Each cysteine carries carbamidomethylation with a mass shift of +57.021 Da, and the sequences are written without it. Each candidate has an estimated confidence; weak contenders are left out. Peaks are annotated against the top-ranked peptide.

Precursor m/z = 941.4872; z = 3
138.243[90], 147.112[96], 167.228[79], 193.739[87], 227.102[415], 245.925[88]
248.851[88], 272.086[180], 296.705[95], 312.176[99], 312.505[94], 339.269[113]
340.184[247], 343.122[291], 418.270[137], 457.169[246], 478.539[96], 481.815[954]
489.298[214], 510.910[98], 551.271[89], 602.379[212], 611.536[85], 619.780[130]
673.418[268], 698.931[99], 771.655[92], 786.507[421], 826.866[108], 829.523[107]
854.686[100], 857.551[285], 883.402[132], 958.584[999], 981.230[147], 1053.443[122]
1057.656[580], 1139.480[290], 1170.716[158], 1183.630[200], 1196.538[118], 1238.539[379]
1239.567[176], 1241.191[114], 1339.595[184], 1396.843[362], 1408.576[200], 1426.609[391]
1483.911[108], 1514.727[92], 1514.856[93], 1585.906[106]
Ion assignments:
- 147.112: y1
- 227.102: int PE
- 272.086: b2
- 340.184: int PEI
- 343.122: b3
- 418.270: y4
- 457.169: b4
- 489.298: y5
- 602.379: y6
- 619.780: b11^2
- 673.418: y7
- 698.931: y14^2
- 786.507: y8
- 826.866: b15^2
- 857.551: y9
- 883.402: b16^2
- 958.584: y10
- 1057.656: y11
- 1139.480: b10
- 1183.630: y23^2
- 1238.539: b11
- 1339.595: b12
- 1396.843: y14
- 1426.609: b13
Sequence: (ac)-NDANPETHAFVTSPEIVTALAIAGTLK
Probability: 99%
Molecular formula: C125H200N32O42; Error: -3.5 ppm; From protein: Aconitate hydratase, mitochondrial (ACO2, Q99798); Species: Homo sapiens; Residues whose order the peaks leave open: N1-D2, P5-F10, P14-E15, G24-L26

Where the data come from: Sample from Homo sapiens. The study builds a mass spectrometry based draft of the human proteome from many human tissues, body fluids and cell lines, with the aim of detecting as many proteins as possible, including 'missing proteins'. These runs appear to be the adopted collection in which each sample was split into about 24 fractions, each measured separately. The protein sample was treated with trypsin for digestion. Precursors were fragmented using HCD.